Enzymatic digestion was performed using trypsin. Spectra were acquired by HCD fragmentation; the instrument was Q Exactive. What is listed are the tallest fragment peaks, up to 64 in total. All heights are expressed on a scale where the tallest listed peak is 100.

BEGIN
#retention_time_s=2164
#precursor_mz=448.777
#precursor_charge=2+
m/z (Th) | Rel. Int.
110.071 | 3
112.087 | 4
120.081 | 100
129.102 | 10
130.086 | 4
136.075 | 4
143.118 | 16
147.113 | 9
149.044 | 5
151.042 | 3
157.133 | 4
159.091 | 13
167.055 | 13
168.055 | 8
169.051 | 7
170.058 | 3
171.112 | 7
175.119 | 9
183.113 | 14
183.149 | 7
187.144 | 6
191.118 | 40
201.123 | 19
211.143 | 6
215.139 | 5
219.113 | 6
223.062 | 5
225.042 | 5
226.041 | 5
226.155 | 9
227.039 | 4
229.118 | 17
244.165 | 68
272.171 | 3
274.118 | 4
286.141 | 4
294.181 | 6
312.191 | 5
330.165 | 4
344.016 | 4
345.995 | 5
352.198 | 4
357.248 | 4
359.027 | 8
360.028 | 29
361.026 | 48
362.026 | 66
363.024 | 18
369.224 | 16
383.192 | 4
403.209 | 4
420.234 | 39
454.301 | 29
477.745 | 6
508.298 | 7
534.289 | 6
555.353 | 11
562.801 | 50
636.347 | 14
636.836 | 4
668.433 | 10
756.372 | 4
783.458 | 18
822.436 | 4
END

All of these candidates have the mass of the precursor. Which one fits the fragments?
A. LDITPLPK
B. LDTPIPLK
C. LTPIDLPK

LDITPLPK, labeled A. Matched b and y ions by option: 8 for A, 6 for B and 6 for C.

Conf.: 99%
Peak labels: y2+ at 244.17, y4+ at 454.30, a2+ at 201.12, y7+ at 783.46, b2+ at 229.12, y5+ at 555.35, y6+ at 668.43, y1-H2O+ at 129.10, y1+ at 147.11, y2-H2O+ at 226.16, internal ITP-H2O at 294.18, internal ITP at 312.19, y3+ at 357.25, internal DIT at 330.17, y1-NH3+ at 130.09